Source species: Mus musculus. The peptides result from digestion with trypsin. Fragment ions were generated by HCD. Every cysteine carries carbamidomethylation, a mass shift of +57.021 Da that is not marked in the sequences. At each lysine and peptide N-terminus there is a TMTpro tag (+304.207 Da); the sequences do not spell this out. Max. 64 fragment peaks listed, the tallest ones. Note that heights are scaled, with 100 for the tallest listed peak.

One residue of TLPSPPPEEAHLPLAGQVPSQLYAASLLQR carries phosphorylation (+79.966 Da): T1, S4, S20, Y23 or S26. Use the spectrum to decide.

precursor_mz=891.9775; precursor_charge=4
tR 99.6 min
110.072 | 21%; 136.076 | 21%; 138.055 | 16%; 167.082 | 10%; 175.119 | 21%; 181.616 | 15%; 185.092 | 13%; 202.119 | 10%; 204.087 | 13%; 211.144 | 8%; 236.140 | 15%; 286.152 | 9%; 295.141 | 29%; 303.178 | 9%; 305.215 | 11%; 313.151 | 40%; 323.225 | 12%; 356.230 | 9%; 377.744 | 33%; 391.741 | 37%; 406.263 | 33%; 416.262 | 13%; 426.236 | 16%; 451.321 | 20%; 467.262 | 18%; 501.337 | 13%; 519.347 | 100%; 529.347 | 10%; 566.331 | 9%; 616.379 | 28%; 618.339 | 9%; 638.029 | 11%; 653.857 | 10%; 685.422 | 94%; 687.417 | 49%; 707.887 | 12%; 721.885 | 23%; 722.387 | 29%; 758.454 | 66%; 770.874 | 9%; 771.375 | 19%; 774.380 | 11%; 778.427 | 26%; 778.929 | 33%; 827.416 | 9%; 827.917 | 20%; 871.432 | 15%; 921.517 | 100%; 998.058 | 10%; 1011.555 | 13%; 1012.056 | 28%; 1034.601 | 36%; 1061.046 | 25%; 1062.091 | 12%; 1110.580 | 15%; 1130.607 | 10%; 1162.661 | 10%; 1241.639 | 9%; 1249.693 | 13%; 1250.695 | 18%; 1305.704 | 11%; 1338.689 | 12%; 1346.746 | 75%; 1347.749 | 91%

S4 accounts for b1 at 406.263 and b2 at 519.347, which T1 cannot do. There is a fit between b11++ at 770.874, y11 at 1249.693 and y12 at 1346.746 and S4, and none between b11++ at 770.874, y11 at 1249.693 and y12 at 1346.746 and S20. Placement on S4 fits y8 at 921.517, y9 at 1034.601 and y12 at 1346.746; placement on Y23 does not. Site assignment: S4 (TLPS[+79.9663]PPPEEAHLPLAGQVPSQLYAASLLQR).

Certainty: confident, 99%
Peak assignments:
  519.347 b2
  921.517 y8
  685.422 b4-H3PO4
  1347.749 y12 isotope
  1346.746 y12
  758.454 y7
  687.417 y6
  313.151 PSQ internal
  1034.601 y9
  778.929 y14-NH3++
  406.263 b1
  295.141 PSQ-H2O internal
  722.387 b11-H3PO4++ isotope
  616.379 y5
  1012.056 b17-H3PO4++ isotope
  778.427 b12-H3PO4++
  721.885 b11-H3PO4++
  136.076 imm(Y)
  110.072 imm(H)
  175.119 y1
  1250.695 y11 isotope
  467.262 PLAGQ internal
  426.236 PSQL internal
  416.262 y3
  1249.693 y11
  185.092 PS internal
  1011.555 b17-H3PO4++
  501.337 b2-H2O
  1305.704 b10-H3PO4
  305.215 cleaved tag
  167.082 PS-H2O internal
  1162.661 y10
  529.347 y4
  303.178 y2
  827.416 b12++
  286.152 y2-NH3
  770.874 b11++
  566.331 PLAGQV internal
  211.144 LP internal